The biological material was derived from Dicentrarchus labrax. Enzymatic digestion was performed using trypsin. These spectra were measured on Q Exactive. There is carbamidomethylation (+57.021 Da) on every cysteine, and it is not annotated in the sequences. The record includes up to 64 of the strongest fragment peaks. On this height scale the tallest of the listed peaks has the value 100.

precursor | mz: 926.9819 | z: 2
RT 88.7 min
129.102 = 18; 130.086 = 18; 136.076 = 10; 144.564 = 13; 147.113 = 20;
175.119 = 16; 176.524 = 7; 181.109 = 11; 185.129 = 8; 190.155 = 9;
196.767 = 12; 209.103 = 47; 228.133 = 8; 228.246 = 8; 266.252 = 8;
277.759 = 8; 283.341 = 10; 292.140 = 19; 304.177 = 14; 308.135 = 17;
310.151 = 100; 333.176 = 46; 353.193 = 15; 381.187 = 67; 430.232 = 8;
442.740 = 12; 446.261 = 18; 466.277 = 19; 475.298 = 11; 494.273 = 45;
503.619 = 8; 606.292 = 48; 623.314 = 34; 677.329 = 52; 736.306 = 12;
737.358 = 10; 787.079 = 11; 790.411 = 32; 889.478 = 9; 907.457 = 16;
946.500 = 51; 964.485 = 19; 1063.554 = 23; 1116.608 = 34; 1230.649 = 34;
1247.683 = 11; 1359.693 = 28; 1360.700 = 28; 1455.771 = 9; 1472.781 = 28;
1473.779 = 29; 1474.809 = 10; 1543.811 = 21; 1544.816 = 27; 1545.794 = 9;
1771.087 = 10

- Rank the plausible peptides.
  TAHALENGLGVIACIGEK (confident)

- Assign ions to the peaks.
  129.10 y1-18, 130.09 y1-17, 147.11 y1, 181.11 internal AH-28, 185.13 internal AL, 209.10 internal AH, 228.13 internal GLG, 292.14 b3-18, 310.15 b3, 333.18 y3, 353.19 a4, 381.19 b4, 446.26 y4, 466.28 a5, 494.27 b5, 606.29 y5, 623.31 b6, 677.33 y6, 737.36 b7, 790.41 y7, 889.48 y8, 907.46 b9, 946.50 y9, 964.49 b10, 1063.55 b11, 1116.61 y11, 1230.65 y12, 1247.68 b13, 1359.69 y13, 1360.70 y13 iso1, 1472.78 y14, 1473.78 y14 iso1, 1543.81 y15, 1544.82 y15 iso1

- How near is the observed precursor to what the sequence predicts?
  The computed m/z is 926.9829; the error is therefore -1.1 ppm.

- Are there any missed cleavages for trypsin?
  Count: 0.